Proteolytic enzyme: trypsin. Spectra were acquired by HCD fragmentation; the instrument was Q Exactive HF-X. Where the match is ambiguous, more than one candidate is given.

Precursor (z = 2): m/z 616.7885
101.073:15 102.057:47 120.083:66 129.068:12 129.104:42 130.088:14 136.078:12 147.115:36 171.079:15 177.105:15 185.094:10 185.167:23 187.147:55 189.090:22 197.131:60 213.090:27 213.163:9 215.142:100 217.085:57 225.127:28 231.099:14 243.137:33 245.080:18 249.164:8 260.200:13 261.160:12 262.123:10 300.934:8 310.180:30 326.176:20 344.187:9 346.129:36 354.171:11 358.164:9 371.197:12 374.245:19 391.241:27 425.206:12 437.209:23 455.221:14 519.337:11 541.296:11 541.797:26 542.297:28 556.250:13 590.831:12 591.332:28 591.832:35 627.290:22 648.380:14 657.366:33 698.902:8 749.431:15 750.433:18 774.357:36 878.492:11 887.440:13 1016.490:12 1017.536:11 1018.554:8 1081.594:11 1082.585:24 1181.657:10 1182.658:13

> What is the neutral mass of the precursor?
1231.562 Da. Working: subtract the proton mass 1.00728 from the m/z, then multiply by 2.

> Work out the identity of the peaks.
Imm-E (102.057), Imm-F (120.083), y1-H2O (129.104), y1-NH3 (130.088), Imm-Y (136.078), y1 (147.115), a2 (189.090), b2 (217.085), y2 (310.180), b3 (346.129), int(DEL) (358.164), y3 (425.206), y4 (556.250), y5 (627.290), y6 (774.357), y7 (887.440), y8 (1016.490)

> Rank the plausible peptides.
TDELFAMDYK [very strong]

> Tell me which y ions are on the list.
y1, y2, y3, y4, y5, y6, y7 and y8.